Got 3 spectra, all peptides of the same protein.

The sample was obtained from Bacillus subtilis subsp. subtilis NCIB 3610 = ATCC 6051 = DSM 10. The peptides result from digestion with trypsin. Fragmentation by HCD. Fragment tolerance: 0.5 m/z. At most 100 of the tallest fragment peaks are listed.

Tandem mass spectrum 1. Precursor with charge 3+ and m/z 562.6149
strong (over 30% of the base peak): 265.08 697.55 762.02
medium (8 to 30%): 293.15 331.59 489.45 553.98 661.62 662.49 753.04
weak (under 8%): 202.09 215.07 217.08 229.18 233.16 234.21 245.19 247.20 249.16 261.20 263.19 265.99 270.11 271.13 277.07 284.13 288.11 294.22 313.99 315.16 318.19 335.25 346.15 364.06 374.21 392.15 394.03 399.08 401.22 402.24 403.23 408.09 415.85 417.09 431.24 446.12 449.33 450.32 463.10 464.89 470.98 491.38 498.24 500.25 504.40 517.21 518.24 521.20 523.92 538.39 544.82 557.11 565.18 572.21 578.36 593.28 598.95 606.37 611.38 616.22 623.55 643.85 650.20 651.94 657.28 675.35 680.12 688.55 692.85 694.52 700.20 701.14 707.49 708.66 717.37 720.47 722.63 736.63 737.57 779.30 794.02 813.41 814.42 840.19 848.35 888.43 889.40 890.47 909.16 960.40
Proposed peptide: YEATDEFLTVWRR (99%)
Identified fragments: 697.55 = y11 2+ | 762.02 = y12 2+ | 265.08 = a2 | 553.98 = y8 2+ | 661.62 = y10 2+ | 293.15 = b2 | 753.04 = y12-H2O 2+ | 489.45 = y7 2+ | 611.38 = y9 2+ | 616.22 = y4 | 517.21 = y3 | 500.25 = y3-NH3 | 415.85 = y6 2+

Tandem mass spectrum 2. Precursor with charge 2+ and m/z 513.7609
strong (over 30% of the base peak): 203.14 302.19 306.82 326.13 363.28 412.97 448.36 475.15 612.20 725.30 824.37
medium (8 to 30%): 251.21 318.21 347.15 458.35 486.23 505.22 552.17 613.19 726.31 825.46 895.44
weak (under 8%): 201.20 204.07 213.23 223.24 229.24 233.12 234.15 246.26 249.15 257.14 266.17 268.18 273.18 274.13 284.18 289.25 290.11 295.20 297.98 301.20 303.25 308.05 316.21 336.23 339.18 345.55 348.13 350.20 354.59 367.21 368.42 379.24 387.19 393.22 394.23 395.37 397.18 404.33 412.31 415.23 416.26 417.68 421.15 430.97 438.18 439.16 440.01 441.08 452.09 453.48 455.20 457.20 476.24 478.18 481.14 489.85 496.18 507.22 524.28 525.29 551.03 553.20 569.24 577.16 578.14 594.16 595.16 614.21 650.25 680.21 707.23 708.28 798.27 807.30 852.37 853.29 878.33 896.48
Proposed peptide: MAVLHQGDR (99%)
Identified fragments: 612.20 = y5 | 725.30 = y6 | 306.82 = y5 2+ | 203.14 = b2 | 302.19 = b3 | 475.15 = y4 | 412.97 = y7 2+ | 363.28 = y6 2+ | 824.37 = y7 | 448.36 = y8 2+ | 726.31 = y6 isotope | 613.19 = y5 isotope | 347.15 = y3 | 895.44 = y8 | 825.46 = y7 isotope | 552.17 = b5 | 896.48 = y8 isotope | 476.24 = y4 isotope | 524.28 = a5 | 415.23 = b4 | 457.20 = y4-H2O | 595.16 = y5-NH3 | 680.21 = b6 | 274.13 = a3 | 852.37 = b8 | 387.19 = a4 | 708.28 = y6-NH3 | 553.20 = b5 isotope | 853.29 = b8 isotope | 416.26 = b4 isotope

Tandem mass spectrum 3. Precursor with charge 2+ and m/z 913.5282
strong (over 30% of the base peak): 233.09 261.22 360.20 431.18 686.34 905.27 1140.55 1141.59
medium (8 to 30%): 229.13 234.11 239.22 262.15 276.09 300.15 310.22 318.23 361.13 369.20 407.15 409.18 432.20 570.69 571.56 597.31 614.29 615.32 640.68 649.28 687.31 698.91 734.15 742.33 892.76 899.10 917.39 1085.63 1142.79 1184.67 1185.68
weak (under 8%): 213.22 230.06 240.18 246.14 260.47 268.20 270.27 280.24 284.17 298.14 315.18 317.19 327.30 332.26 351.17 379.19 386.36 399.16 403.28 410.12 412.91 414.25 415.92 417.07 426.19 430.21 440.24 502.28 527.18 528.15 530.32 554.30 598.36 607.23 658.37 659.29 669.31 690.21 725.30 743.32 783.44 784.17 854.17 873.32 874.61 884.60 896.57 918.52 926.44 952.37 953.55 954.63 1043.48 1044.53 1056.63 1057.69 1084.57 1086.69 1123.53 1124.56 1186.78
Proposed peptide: FLVAVRPGLMQPSLAAR (99%)
Identified fragments: 261.22 = b2 | 1140.55 = y11 | 233.09 = a2 | 905.27 = precursor-NH3 2+ | 360.20 = b3 | 431.18 = b4 | 686.34 = b6 | 614.29 = y6 | 361.13 = b3 isotope | 432.20 = b4 isotope | 229.13 = y2-NH3 | 300.15 = y3-NH3 | 597.31 = y6-NH3 | 1184.67 = a11 | 615.32 = y6 isotope | 649.28 = y12 2+ | 742.33 = y7 | 734.15 = y14 2+ | 570.69 = y11 2+ | 953.55 = b9 | 530.32 = b5 | 658.37 = a6 | 403.28 = a4 | 317.19 = y3 | 1123.53 = y11-NH3 | 246.14 = y2 | 430.21 = y4 | 743.32 = y7 isotope | 1124.56 = y11-NH3 isotope | 1084.57 = b10 | 783.44 = b7 | 873.32 = y8 | 502.28 = a5 | 954.63 = b9 isotope | 1043.48 = y10 | 332.26 = a3 | 669.31 = b6-NH3

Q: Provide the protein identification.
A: Alkanesulfonate monooxygenase (ssuD, P40402).

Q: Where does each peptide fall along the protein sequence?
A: FLVAVRPGLMQPSLAAR (72-88), YEATDEFLTVWRR (127-139), MAVLHQGDR (271-279).

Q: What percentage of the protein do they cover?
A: Coverage = 39/376 residues = 10%.